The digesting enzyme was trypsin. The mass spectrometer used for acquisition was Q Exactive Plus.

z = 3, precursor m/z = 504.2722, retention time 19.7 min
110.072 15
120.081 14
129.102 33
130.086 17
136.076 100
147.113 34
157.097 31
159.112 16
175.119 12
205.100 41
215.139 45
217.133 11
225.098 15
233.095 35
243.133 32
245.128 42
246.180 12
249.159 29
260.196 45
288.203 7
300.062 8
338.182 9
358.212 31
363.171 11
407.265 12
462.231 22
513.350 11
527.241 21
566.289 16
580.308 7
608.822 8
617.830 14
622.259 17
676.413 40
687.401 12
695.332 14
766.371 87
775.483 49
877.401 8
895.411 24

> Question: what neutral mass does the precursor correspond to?
Multiplying (m/z − 1.00728) by 3 gives a neutral mass of 1509.795 Da.

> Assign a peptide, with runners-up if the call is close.
YLHSHSVDNVLVK
ID confidence: high, 99%

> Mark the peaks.
m/z 147.11: y1
m/z 246.18: y2
m/z 687.40: y6
m/z 617.83: y11++
m/z 363.17: b6++
m/z 527.24: b9++
m/z 129.10: y1-H2O
m/z 130.09: y1-NH3
m/z 608.82: y11-H2O++
m/z 249.16: a2
m/z 338.18: internal-LHS
m/z 110.07: imm(H)
m/z 136.08: imm(Y)

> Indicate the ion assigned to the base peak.
The peak at m/z 136.076 is assigned to imm(Y), which represents the immonium ion of tyrosine.

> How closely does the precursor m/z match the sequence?
Computed m/z 504.2719, giving +0.5 ppm error.